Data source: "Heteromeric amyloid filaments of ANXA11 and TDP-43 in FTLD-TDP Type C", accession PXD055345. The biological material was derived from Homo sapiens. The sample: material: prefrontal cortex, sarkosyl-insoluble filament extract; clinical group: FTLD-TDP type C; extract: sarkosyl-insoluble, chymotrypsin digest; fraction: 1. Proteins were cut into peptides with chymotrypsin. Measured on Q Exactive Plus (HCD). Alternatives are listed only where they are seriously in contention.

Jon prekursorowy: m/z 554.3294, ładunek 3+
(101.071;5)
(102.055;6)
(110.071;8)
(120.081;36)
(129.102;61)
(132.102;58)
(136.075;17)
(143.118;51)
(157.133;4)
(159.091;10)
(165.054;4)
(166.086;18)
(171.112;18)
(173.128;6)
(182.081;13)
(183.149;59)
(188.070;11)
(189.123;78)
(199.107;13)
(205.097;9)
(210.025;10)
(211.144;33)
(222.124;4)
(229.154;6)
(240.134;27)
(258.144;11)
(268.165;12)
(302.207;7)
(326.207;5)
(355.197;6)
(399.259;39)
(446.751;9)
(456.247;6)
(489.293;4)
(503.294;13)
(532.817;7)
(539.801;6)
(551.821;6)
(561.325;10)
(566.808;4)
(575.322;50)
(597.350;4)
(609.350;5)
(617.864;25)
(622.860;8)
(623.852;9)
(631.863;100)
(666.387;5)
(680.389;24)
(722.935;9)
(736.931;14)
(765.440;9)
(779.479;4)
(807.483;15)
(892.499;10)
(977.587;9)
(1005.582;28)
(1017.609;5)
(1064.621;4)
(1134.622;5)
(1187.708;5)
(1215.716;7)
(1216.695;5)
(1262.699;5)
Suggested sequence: KEPTPIQRQAIPIGL
Certainty: secure, 99%
Next best: none found
Modifications: none
Formula: C75H129N21O21
Precursor mass error: -0.5 ppm
Matched intensity: 55%
Bonds covered: 9 of 14
Protein: Probable ATP-dependent RNA helicase DDX23 (DDX23, Q9BUQ8)
Residues: 412-426
Order taken from the database: K1-E2, P5-Q9
Labelled peaks:
  631.863 b11++
  189.123 y2
  183.149 int. PI-CO
  132.102 y1
  575.322 b10++
  399.259 y4
  211.144 int. PI
  240.134 b2-H2O
  680.389 b12++
  171.112 y2-H2O
  736.931 b13++
  199.107 int. PT
  268.165 int. PIG
  258.144 b2
  765.440 b14++
  622.860 b11-H2O++
  302.207 y3
  456.247 b4
  355.197 b3
  102.055 Imm-E
  539.801 b9++
  101.071 Imm-Q
  566.808 b10-NH3++